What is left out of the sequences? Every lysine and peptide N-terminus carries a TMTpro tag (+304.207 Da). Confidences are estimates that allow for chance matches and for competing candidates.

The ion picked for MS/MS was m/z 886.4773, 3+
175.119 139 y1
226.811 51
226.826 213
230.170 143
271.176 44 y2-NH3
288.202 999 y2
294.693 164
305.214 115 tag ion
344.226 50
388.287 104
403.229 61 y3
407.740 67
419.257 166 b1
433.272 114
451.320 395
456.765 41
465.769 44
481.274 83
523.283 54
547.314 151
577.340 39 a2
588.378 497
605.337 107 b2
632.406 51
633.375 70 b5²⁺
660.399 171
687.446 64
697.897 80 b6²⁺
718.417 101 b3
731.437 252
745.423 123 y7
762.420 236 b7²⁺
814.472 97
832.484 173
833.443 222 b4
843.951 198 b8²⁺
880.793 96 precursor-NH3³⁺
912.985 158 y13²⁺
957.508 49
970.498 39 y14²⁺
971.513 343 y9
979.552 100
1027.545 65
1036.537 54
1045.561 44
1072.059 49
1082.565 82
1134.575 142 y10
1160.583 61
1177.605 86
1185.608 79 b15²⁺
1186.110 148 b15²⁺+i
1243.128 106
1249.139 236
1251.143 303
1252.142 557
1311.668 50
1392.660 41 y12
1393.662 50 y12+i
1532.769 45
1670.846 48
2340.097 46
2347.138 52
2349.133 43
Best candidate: NWIDKEEYPQ(+0.98)SAAIDLR 98%
Chemical formula: C107[13C]14H187N25[15N]4O37
Precursor error: +4.0 ppm
Matched intensity: 43%
Bonds covered: 12 of 16

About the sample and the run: Protease: trypsin. MS used: Orbitrap Fusion Lumos.